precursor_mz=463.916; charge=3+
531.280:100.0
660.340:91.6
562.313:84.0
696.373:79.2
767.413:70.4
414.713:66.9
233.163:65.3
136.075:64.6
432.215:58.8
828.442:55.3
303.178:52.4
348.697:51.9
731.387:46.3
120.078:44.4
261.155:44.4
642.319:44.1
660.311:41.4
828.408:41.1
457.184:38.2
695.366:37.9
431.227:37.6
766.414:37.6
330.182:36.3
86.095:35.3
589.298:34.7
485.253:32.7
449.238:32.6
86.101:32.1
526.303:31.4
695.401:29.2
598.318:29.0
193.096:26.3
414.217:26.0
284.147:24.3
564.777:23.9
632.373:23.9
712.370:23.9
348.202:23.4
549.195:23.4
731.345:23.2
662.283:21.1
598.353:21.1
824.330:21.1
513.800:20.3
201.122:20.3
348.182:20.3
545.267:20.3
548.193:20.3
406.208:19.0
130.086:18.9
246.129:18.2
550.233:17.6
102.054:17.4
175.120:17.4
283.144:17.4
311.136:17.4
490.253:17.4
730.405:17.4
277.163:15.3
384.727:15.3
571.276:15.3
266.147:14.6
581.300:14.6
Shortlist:
#1 LFSLTPAEVEQR | 99%
Modifications: none | Calculated monoisotopic mass: 1388.7300 Da | Matched intensity: 44% | Bonds covered: 9 of 11 | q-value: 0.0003 | Protein: Sorting nexin-17 (SNX17, Q15036) | Order taken from the database: L1-F2, L4-T5
What each peak is:
175.120	y1
303.178	y2
432.215	y3
531.280	y4
266.147	y4++
660.340	y5
731.345	y6
828.408	y7
414.713	y7++
261.155	b2
348.182	b3
562.313	b5
730.405	b7
414.217	y3-H2O
642.319	y5-H2O
406.208	y7-NH3++
330.182	b3-H2O
233.163	a2
695.366	p++
86.095	imm(L/I)
102.054	imm(E)
120.078	imm(F)

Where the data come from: The sample was taken from Homo sapiens. Proteins were cut into peptides with trypsin. Analysis was carried out on TripleTOF 5600.